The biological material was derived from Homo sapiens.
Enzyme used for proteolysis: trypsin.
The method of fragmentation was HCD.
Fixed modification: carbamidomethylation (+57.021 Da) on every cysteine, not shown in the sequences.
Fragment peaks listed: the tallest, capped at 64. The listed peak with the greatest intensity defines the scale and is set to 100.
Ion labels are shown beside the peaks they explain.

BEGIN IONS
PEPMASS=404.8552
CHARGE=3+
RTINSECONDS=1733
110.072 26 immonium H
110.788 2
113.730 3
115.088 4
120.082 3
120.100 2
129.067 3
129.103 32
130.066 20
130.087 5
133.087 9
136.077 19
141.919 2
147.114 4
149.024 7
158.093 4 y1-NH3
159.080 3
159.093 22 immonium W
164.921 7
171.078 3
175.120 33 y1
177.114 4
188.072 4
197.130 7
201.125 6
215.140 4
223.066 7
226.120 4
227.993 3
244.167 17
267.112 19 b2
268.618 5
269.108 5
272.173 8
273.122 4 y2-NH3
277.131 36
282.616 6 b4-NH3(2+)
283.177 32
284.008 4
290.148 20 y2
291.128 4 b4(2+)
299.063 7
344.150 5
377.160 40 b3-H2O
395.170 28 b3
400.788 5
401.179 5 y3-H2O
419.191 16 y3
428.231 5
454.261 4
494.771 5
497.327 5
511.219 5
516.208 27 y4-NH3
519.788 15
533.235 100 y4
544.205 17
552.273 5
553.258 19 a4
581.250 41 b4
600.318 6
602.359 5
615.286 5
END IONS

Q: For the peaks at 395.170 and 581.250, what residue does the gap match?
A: A residue mass of 186.079, that of tryptophan (W), matches the observed gap of 186.080.

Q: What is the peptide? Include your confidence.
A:
  HEQWVNEDR [99%]

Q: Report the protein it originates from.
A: Mitotic checkpoint serine/threonine-protein kinase BUB1 (BUB1, O43683), residues 265 to 273.

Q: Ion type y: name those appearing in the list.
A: y1, y2, y3 and y4.

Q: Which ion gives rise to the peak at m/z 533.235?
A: m/z: 533.235 | Ion: y4 | Description: the last 4 residues (NEDR), charge 1+

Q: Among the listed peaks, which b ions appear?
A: b2, b3 and b4.